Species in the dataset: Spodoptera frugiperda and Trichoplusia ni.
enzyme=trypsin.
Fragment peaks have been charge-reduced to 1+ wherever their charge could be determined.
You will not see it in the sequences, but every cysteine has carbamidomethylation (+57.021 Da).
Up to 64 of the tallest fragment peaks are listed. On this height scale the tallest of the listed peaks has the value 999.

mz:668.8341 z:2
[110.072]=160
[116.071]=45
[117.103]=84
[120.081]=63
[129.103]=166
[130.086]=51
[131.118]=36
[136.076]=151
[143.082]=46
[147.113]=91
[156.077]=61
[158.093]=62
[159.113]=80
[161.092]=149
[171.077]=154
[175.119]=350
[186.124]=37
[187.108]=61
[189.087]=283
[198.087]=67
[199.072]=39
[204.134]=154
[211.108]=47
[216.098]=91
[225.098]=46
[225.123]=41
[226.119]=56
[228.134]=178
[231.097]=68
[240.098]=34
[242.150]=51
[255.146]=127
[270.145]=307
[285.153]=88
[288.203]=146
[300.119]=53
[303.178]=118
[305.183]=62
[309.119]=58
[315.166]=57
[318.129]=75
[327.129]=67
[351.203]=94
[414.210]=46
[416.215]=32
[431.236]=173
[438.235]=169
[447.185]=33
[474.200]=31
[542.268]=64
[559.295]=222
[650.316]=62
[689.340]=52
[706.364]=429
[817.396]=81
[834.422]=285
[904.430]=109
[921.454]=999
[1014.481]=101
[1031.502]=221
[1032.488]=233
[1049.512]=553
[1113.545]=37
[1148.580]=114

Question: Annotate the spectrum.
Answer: 175.119 y1 | 303.178 y2 | 431.236 y3 | 559.295 y4 | 706.364 y5 | 834.422 y6 | 921.454 y7 | 1049.512 y8 | 1148.580 y9 | 189.087 b2 | 416.215 b4 | 158.093 y1-17 | 414.210 y3-17 | 542.268 y4-17 | 689.340 y5-17 | 817.396 y6-17 | 904.430 y7-17 | 1031.502 y8-18 | 1032.488 y8-17 | 171.077 b2-18 | 270.145 b3-18 | 161.092 a2 | 159.113 SV-28 internal | 187.108 SV internal | 198.087 QS-18 internal | 216.098 QS internal | 228.134 VQ internal | 315.166 SVQ internal | 120.081 immonium F

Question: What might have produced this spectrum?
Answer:
* TSVQSQFQQQR - 99%

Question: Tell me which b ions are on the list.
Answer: b2 and b4.

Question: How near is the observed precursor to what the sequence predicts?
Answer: The m/z should be 668.8338 in theory, so the error is +0.4 ppm.

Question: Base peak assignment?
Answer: m/z: 921.454 | Ion: y7 | Description: the last 7 residues (SQFQQQR), charge 1+